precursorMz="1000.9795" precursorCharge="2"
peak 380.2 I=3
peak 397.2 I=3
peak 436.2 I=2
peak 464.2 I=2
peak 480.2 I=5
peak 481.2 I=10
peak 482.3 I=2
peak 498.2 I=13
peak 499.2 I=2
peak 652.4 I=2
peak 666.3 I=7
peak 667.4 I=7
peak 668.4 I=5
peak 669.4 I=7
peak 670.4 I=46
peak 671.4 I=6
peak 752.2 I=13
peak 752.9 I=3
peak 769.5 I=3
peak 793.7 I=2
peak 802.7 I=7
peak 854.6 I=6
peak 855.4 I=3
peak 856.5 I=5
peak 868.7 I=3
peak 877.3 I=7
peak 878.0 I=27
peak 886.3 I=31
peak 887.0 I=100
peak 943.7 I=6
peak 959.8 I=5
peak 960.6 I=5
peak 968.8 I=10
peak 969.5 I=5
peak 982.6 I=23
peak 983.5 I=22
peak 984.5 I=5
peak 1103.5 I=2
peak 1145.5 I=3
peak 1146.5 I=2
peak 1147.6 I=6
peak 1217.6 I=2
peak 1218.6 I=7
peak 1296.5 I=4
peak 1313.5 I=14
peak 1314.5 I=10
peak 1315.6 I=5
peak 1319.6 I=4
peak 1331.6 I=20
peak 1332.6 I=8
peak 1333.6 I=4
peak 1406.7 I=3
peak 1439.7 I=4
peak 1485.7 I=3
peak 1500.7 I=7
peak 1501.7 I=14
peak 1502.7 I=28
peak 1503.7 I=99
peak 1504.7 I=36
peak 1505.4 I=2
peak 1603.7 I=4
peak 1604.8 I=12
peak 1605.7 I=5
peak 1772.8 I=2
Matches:
- NNPATPSTAM[Oxidation]GSSVPYSTAK[Label:2H(4)] | 0.99
Chemical formula: C83H129[2H]4N23O32S | Calculated mass: 1999.9459 Da | Precursor error: -0.7 ppm | Protein match: Nuclear pore complex protein Nup214 (NUP214, P35658) | Protein positions: 1130-1149
Fragment assignments: {"y(6)": 670.4, "y(7)": 769.5, "y(8)": 856.5, "y(11)": 1147.6, "y(12)": 1218.6, "y(13)": 1319.6, "y(14)": 1406.7, "y(15)": 1503.7, "y(15)^2+": 752.2, "y(16)": 1604.8, "y(18)": 1772.8, "y(18)^2+": 887.0, "b(4)": 397.2, "b(5)": 498.2, "b(12)": 1145.5, "b(14)": 1331.6, "y(6)-H2O": 652.4, "y(10)-H2O": 982.6, "y(15)-H2O": 1485.7, "y(18)-H2O^2+": 878.0, "b(4)-NH3": 380.2, "b(5)-H2O": 480.2, "b(5)-NH3": 481.2, "b(14)-H2O": 1313.5, "b(5)-NH3 M+1": 482.3, "b(5) M+1": 499.2, "y(6) M+1": 671.4, "b(12) M+1": 1146.5, "b(14) M+1": 1332.6, "y(15) M+1": 1504.7, "y(16) M+1": 1605.7}

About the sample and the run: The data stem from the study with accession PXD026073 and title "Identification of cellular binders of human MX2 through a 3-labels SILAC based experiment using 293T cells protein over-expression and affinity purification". Taxonomy: Homo sapiens. SILAC-labelled 293T cells transfected with tagged constructs; streptavidin affinity purification; pooled samples on SDS-PAGE, in-gel trypsin digestion; nanoLC C18 reversed phase, Orbitrap Velos Pro, data-dependent Top20 CID. Sample conditions: strain: 293T; material: cell lysate; extract: streptavidin affinity purification. The proteins underwent trypsin digestion. Source instrument: LTQ Orbitrap Velos. Fragment masses are of low resolution, good to about 0.5 m/z.